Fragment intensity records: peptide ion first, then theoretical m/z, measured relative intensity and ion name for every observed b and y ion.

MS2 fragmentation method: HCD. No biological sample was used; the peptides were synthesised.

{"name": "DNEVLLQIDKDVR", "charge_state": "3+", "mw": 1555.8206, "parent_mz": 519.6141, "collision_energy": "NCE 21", "masses": [175.119, 230.077, 259.158, 274.187, 316.672, 359.120, 373.214, 389.214, 437.243, 458.188, 493.785, 517.309, 550.327, 571.272, 584.814, 599.861, 642.328, 664.383, 684.356, 721.404, 745.420, 812.415, 873.479, 986.563], "heights": [1, 21, 1, 18, 1, 15, 2, 1, 7, 6, 27, 1, 100, 2, 1, 51, 1, 49, 1, 1, 1, 1, 1, 1], "assignment": ["y_1", "b_2", "y_4 2+", "y_2", "y_5 2+", "b_3", "y_6 2+", "y_3", "y_7 2+", "b_4", "y_8 2+", "y_4", "y_9 2+", "b_5", "b_10 2+", "y_10 2+", "b_11 2+", "y_11 2+", "b_6", "y_12 2+", "y_6", "b_7", "y_7", "y_8"]}

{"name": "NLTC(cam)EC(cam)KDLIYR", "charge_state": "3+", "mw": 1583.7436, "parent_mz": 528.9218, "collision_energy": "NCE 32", "masses": [175.119, 228.134, 329.182, 338.182, 404.240, 451.266, 484.255, 548.776, 564.350, 628.792, 679.316, 735.858, 778.286, 807.472, 967.503, 1021.408, 1096.546, 1256.576], "heights": [14, 14, 2, 23, 2, 25, 14, 6, 27, 46, 100, 11, 1, 13, 19, 1, 17, 1], "assignment": ["y_1", "b_2", "b_3", "y_2", "y_6 2+", "y_3", "y_7 2+", "y_8 2+", "y_4", "y_9 2+", "y_10 2+", "y_11 2+", "b_6", "y_6", "y_7", "b_8", "y_8", "y_9"]}

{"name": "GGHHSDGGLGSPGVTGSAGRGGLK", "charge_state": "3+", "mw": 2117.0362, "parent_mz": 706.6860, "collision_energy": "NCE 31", "masses": [147.113, 252.109, 373.219, 389.168, 401.730, 438.191, 452.254, 476.200, 481.707, 558.745, 578.825, 587.362, 608.279, 622.341, 658.399, 705.270, 730.829, 745.432, 764.416, 802.453, 818.354, 821.929, 865.445, 875.375, 903.501, 933.974, 962.407, 1059.591, 1116.482, 1156.643], "heights": [18, 25, 7, 13, 10, 12, 26, 8, 25, 33, 93, 15, 13, 10, 12, 8, 7, 14, 15, 60, 24, 8, 28, 14, 100, 11, 58, 18, 16, 22], "assignment": ["y_1", "b_3", "y_8 2+", "b_4", "y_9 2+", "b_10 2+", "y_10 2+", "b_5", "b_11 2+", "b_13 2+", "y_13 2+", "y_6", "b_14 2+", "y_14 2+", "y_7", "b_8", "b_17 2+", "y_8", "y_18 2+", "y_9", "b_9", "y_19 2+", "y_20 2+", "b_10", "y_10", "y_21 2+", "b_11", "y_12", "b_13", "y_13"]}

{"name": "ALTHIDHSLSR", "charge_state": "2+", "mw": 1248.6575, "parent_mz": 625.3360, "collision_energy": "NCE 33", "masses": [175.119, 185.128, 262.151, 286.176, 357.680, 375.235, 414.222, 423.235, 438.222, 462.267, 482.752, 533.275, 536.319, 538.280, 589.817, 599.326, 651.346, 714.353, 827.437, 875.437, 964.496, 1065.544, 1075.553], "heights": [23, 21, 8, 6, 1, 5, 3, 36, 2, 16, 100, 99, 16, 2, 11, 75, 16, 87, 75, 2, 27, 18, 1], "assignment": ["y_1", "b_2", "y_2", "b_3", "y_6 2+", "y_3", "y_7 2+", "b_4", "b_8 2+", "y_4", "y_8 2+", "y_9 2+", "b_5", "b_10 2+", "y_10 2+", "y_5", "b_6", "y_6", "y_7", "b_8", "y_8", "y_9", "b_10"]}

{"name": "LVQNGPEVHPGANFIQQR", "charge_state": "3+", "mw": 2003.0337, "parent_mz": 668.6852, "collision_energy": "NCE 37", "masses": [175.119, 213.160, 303.178, 341.218, 431.236, 515.775, 544.320, 584.305, 600.312, 633.839, 691.389, 698.360, 746.886, 775.397, 805.432, 832.419, 876.469, 933.490, 1030.543, 1167.602, 1266.670], "heights": [9, 9, 3, 4, 10, 13, 7, 8, 1, 1, 5, 1, 5, 7, 6, 6, 5, 15, 100, 21, 3], "assignment": ["y_1", "b_2", "y_2", "b_3", "y_3", "y_9 2+", "y_4", "y_10 2+", "b_12 2+", "y_11 2+", "y_5", "y_12 2+", "y_13 2+", "y_14 2+", "y_6", "y_15 2+", "y_7", "y_8", "y_9", "y_10", "y_11"]}

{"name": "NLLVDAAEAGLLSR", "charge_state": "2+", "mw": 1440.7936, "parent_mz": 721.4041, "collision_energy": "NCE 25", "masses": [175.119, 228.134, 262.151, 341.218, 375.235, 440.287, 488.319, 545.341, 551.299, 555.314, 607.841, 616.378, 626.351, 664.383, 697.388, 745.420, 816.457, 826.430, 887.495, 897.468, 954.489, 1002.521, 1067.573, 1101.590, 1180.657, 1214.674], "heights": [3, 52, 10, 91, 10, 21, 5, 22, 1, 6, 7, 20, 8, 1, 5, 28, 32, 4, 24, 4, 3, 100, 3, 88, 1, 37], "assignment": ["y_1", "b_2", "y_2", "b_3", "y_3", "b_4", "y_4", "y_5", "y_11 2+", "b_5", "y_12 2+", "y_6", "b_6", "y_13 2+", "b_7", "y_7", "y_8", "b_8", "y_9", "b_9", "b_10", "y_10", "b_11", "y_11", "b_12", "y_12"]}